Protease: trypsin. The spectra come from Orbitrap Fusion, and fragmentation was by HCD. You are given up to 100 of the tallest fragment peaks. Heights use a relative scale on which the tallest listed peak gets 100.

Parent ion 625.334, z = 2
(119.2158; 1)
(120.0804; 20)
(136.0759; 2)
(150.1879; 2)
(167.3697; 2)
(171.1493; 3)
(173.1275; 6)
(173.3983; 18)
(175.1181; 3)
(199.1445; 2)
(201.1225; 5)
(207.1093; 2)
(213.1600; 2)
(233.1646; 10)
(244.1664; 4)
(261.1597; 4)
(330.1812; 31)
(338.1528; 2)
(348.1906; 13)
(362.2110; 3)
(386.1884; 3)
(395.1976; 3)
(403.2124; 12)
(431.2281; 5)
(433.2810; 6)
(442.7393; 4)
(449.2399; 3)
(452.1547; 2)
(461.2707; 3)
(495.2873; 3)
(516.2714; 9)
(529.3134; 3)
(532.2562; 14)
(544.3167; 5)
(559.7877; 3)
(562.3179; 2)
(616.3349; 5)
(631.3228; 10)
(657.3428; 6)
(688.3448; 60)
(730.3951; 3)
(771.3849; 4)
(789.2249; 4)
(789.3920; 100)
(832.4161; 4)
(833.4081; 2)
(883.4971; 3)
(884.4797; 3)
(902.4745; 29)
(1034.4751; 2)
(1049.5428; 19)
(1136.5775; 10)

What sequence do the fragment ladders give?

In neutral form, the 2+ precursor at m/z 625.334 has a mass of 1248.653 Da.

The y series goes from the C-terminus, and its starting value is water plus a proton (19.018):
y1 175.1181: +156.1003 = R
y3 403.2124: +228.0943 = possibly D + L/I, or E + V, or M + P, or N + N
y4 532.2562: +129.0438 = E
y5 631.3228: +99.0666 = V
y6 688.3448: +57.0220 = G
y7 789.3920: +101.0472 = T
y8 902.4745: +113.0825 = L/I
y9 1049.5428: +147.0683 = F
y10 1136.5775: +87.0347 = S
What remains between the final y ion and the whole peptide (MH+)? 113.08 = L/I

b series, read from the N-terminus, starting from a proton (1.007):
b2 201.1225: +200.1152 = possibly L/I + S, or T + V
b3 348.1906: +147.0681 = F
b4 461.2707: +113.0801 = L/I
b5 562.3179: +101.0472 = T

Sequence with mass gaps: LSFLTGVE[gap 228.0943]R. Any L could be I.

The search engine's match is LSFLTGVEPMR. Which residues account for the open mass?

228.0943 Da is PM, whose residues add up to 228.093.
The whole peptide comes to 1248.654 Da, against 1248.653 measured.

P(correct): 0.99
Explained peaks: [(789.3920, "y7"), (688.3448, "y6"), (330.1812, "b3-H2O"), (902.4745, "y8"), (120.0804, "immonium F"), (1049.5428, "y9"), (532.2562, "y4"), (348.1906, "b3"), (403.2124, "y3"), (1136.5775, "y10"), (631.3228, "y5"), (233.1646, "internal-FL-CO"), (516.2714, "y9-H2O++"), (173.1275, "a2"), (433.2810, "a4"), (544.3167, "b5-H2O"), (201.1225, "b2"), (616.3349, "parent-H2O++"), (261.1597, "internal-FL"), (442.7393, "y8-H2O++"), (771.3849, "y7-H2O"), (386.1884, "y3-NH3"), (461.2707, "b4"), (559.7877, "y10-H2O++"), (175.1181, "y1"), (395.1976, "y7++"), (449.2399, "internal-SFLT"), (562.3179, "b5")]